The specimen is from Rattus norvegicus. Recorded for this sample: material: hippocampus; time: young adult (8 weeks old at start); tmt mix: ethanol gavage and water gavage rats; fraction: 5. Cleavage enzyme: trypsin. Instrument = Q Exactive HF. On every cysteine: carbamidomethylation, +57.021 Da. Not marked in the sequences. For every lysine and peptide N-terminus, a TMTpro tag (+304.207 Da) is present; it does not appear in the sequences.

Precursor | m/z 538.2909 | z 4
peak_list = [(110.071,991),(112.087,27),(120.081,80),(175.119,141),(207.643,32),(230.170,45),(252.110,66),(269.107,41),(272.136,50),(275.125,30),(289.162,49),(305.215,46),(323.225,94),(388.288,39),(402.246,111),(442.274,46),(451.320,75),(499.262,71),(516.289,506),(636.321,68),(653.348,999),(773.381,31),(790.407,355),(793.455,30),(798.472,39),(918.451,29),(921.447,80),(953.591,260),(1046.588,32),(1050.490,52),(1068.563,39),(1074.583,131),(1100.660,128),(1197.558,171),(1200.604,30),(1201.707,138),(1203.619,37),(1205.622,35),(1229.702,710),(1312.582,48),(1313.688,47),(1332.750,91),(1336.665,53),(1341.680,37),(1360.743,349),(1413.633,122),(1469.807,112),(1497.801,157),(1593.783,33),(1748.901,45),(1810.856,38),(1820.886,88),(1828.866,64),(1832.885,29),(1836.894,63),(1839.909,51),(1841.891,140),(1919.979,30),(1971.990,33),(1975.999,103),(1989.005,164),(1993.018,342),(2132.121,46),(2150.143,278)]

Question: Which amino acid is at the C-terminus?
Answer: Arginine, symbol R.

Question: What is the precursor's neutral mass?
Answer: By the relation M = (m/z − 1.00728) × 4, M is 2149.134 Da.

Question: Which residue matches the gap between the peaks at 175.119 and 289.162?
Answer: The residue mass of asparagine (N) is 114.043, which matches the gap of 114.043.

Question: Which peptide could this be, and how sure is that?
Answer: KTDFEMHHNINR - secure

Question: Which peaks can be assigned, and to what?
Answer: 110.071 is imm(H), 112.087 is imm(R-NH3), 120.081 is imm(F), 175.119 is y1, 252.110 is internal HN, 269.107 is internal MH, 272.136 is y2-NH3, 275.125 is internal HH, 289.162 is y2, 305.215 is whole tag, 402.246 is y3, 499.262 is y4-NH3, 516.289 is y4, 636.321 is y5-NH3, 653.348 is y5, 773.381 is y6-NH3, 790.407 is y6, 921.447 is y7, 953.591 is b3, 1050.490 is y8, 1100.660 is b4, 1197.558 is y9, 1201.707 is a5, 1229.702 is b5, 1312.582 is y10, 1332.750 is a6, 1360.743 is b6, 1413.633 is y11, 1469.807 is a7, 1497.801 is b7, 1748.901 is b9, 2150.143 is p